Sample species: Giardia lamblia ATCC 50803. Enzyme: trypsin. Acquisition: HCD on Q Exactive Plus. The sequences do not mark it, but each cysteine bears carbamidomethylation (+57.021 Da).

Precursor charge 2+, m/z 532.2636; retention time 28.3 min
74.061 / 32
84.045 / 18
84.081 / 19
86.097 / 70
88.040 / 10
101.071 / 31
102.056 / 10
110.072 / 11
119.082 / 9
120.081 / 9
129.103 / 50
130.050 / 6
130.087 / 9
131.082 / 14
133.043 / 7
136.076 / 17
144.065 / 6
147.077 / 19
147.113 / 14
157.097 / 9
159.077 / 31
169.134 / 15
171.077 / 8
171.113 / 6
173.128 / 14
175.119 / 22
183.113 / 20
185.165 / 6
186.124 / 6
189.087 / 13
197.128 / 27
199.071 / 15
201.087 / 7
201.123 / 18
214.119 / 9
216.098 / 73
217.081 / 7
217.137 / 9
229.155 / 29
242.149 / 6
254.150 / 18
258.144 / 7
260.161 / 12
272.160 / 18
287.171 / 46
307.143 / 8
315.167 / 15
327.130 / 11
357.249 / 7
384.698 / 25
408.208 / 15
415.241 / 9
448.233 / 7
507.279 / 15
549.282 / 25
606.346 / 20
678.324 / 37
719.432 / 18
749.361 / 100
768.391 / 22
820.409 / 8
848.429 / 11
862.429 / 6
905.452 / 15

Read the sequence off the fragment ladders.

The precursor appears at m/z 532.2636 with charge 2+; its neutral mass is 1062.513 Da.

y series (read from the C-terminus; start 19.018, water plus a proton):
y1 175.119: +156.101 = R
y3 448.233: +273.114 = perhaps C(+57.02) + L/I, or S + W (order unknown)
y4 549.282: +101.049 = T
y5 678.324: +129.042 = E
y6 749.361: +71.037 = A
y7 848.429: +99.068 = V
y8 905.452: +57.023 = G
From the final y ion to the full peptide (MH+): 158.07 = perhaps A + S, or G + T (order unknown)

From the N-terminus, the b series, with one proton (1.007) as its origin:
b2 159.077: +158.070 = perhaps A + S, or G + T (order unknown)
b3 216.098: +57.021 = G
b4 315.167: +99.069 = V

These steps get as far as (158.070 Da)GVAET(273.114 Da)R, leaving the gaps open.

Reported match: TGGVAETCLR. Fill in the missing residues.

The gap of 158.070 is TG, calculated 158.069.
The gap of 273.114 is C(cam)L, calculated 273.115.
Calculated mass 1062.513 Da; observed 1062.513 Da.

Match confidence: 99%
Identified fragments: y1 = 175.119, y3 = 448.233, y4 = 549.282, y5 = 678.324, y6 = 749.361, y7 = 848.429, y8 = 905.452, b2 = 159.077, b3 = 216.098, b4 = 315.167, a1 = 74.061, a2 = 131.082, a4 = 287.171, internal GGV = 214.119, imm. E-H2O = 84.045, imm. L/I = 86.097, imm. E = 102.056, imm. C(cam) = 133.043